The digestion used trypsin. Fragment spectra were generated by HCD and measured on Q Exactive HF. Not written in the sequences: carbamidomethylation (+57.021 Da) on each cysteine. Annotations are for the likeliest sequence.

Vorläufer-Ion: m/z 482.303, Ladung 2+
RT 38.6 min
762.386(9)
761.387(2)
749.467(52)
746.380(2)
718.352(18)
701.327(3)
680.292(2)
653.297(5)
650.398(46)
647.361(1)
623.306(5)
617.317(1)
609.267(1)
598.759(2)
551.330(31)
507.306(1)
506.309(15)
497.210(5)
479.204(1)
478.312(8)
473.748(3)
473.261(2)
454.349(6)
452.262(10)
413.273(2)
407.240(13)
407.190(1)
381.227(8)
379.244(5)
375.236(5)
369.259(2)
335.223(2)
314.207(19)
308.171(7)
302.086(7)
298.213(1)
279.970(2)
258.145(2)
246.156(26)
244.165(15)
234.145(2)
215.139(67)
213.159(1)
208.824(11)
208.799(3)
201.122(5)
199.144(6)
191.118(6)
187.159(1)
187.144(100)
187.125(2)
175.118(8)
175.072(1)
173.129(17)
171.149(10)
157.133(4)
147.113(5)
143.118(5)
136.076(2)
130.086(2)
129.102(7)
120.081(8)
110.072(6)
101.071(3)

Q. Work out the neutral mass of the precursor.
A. The calculation (m/z − 1.00728) × 2 returns 962.591 Da.

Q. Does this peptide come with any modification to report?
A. Negative.

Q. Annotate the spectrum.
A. y(1) +K 147.113, y(2) +P 244.165, y(3) +H 381.227, y(4) +A 452.262, y(5) +V 551.330, y(6) +V 650.398, y(7) +V 749.467, y(7)²⁺ 375.236, b(2) +TL 215.139, b(3) +V 314.207, b(4) +V 413.273, y(1)-H2O 129.102, y(1)-NH3 130.086, a(2) 187.144, VV-CO internal 171.149, VV internal 199.144, LV internal 213.159, VVV internal 298.213, VAH internal 308.171, VVAH internal 407.240, imm(H) 110.072

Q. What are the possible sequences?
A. TLVVVAHPK - 99%

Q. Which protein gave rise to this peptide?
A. Flavodoxin-like fold domain-containing protein (BSQ49_08515, A0A3Q8CYY0, Liquorilactobacillus hordei), residues 3 to 11.

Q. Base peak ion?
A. m/z 187.144 is assigned as a(2), that is, the first 2 residues (TL), charge 1+, minus CO.